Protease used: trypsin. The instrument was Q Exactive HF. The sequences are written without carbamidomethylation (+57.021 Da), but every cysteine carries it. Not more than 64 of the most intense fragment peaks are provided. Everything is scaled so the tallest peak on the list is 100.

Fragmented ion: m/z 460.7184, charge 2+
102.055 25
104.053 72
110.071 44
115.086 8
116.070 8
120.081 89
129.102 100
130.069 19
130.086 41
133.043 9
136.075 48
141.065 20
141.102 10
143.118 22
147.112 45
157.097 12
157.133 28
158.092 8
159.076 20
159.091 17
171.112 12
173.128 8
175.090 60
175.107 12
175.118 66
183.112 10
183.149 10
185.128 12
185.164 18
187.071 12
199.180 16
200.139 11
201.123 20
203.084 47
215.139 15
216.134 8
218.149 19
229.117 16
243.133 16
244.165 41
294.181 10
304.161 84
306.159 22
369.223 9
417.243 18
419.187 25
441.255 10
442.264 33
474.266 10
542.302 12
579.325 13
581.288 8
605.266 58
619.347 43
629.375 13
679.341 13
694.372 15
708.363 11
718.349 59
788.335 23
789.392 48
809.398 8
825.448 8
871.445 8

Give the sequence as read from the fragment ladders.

The uncharged mass of the precursor at m/z 460.7184 (2+) is 919.422 Da.

y-ion ladder, read starting at the C-terminus, from H2O plus a proton (19.018):
y1 175.118: +156.100 = R
y2 304.161: +129.043 = E
y3 419.187: +115.026 = D
y4 605.266: +186.079 = W
y5 718.349: +113.083 = L/I
y6 789.392: +71.043 = A
Subtract the last y ion from the whole peptide (MH+): 131.04 = M

The peptide MALWDER is the match, with a theoretical mass of 919.422 Da. These steps cannot tell L from I.

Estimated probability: 99%
Annotated peaks:
102.055  imm E
104.053  imm M
158.092  y1-NH3+
159.091  imm W
175.090  a2+
175.118  y1+
203.084  b2+
304.161  y2+
419.187  y3+
605.266  y4+
718.349  y5+
789.392  y6+